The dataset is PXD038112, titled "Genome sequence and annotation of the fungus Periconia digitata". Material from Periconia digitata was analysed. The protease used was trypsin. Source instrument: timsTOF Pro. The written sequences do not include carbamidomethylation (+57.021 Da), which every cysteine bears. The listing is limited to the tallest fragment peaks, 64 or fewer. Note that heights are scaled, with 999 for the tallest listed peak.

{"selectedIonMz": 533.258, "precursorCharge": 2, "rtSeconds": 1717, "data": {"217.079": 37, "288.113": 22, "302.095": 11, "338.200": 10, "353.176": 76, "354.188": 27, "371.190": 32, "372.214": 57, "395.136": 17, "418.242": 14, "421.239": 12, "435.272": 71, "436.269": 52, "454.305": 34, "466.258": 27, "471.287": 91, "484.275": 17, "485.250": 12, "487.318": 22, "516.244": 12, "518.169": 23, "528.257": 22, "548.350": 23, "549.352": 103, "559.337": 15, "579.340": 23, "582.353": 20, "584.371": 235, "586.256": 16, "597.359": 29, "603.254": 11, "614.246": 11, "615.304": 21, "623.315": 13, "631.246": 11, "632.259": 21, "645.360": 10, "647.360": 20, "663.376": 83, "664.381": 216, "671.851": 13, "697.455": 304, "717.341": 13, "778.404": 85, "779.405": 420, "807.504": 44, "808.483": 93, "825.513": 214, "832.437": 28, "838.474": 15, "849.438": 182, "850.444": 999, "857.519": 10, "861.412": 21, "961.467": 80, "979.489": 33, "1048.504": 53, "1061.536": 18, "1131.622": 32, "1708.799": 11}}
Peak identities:
- y3, 435.272
- y4, 548.350
- y5, 663.376
- y6, 778.404
- y7, 849.438
- b2, 217.079
- b3, 288.113
- b5, 518.169
- b6, 631.246
- y3-NH3, 418.242
- y5-H2O, 645.360
- y8-NH3, 961.467
- a6, 603.254
Best match: SEADDILFR - fairly confident
PTMs: none | Elemental formula: C46H72N12O17 | Calculated monoisotopic mass: 1064.5138 Da | Bonds covered: 5 of 8 | From protein: FAD/NAD(P)-binding domain-containing protein (PDIGIT_LOCUS13731, A0A9W4XWA4) | Residues: 108-116 | Organism: Periconia digitata | Precursor neutral mass: 1064.501 Da